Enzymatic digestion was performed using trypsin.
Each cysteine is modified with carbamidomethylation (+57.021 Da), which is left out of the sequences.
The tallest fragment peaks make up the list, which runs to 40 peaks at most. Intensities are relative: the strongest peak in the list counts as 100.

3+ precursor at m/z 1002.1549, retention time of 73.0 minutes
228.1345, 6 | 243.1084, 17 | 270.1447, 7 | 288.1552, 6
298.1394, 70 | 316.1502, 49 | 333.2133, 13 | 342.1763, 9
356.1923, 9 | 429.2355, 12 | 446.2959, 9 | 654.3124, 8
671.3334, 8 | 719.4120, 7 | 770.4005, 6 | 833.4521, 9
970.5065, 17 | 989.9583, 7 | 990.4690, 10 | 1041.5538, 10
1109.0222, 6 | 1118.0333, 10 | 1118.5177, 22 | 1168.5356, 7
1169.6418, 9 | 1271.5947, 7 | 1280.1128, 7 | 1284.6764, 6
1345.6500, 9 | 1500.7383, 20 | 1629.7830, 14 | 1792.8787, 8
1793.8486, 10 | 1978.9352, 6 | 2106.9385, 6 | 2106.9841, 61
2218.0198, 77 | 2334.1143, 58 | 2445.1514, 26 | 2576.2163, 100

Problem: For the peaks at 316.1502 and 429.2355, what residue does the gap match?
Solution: Subtraction gives 113.0853, which matches the residue mass of leucine or isoleucine (L/I) (113.0841).

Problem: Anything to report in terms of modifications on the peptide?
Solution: Nope.

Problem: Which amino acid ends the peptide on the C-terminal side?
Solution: K, that is, lysine.

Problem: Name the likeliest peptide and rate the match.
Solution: DSLINQVQGAWYESEDKAHNSWLSVK
Confidence: very high

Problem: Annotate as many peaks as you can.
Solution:
2576.2163 → y22
2218.0198 → y19-NH3
298.1394 → b3-H2O
2106.9841 → y18
2334.1143 → y20
316.1502 → b3
2445.1514 → y21-NH3
1500.7383 → y13
243.1084 → internal NQ
970.5065 → y8
1629.7830 → y14
333.2133 → y3
429.2355 → b4
1118.0333 → y19^2
1041.5538 → y9
833.4521 → y7
356.1923 → internal INQ
446.2959 → y4
1169.6418 → y10
342.1763 → internal NQV
671.3334 → b6
654.3124 → b6-NH3
1792.8787 → y15
989.9583 → y16^2
719.4120 → y6
1280.1128 → y22-NH3^2
1978.9352 → y16
770.4005 → b7
228.1345 → internal IN
1109.0222 → y19-H2O^2
1284.6764 → y11
288.1552 → a3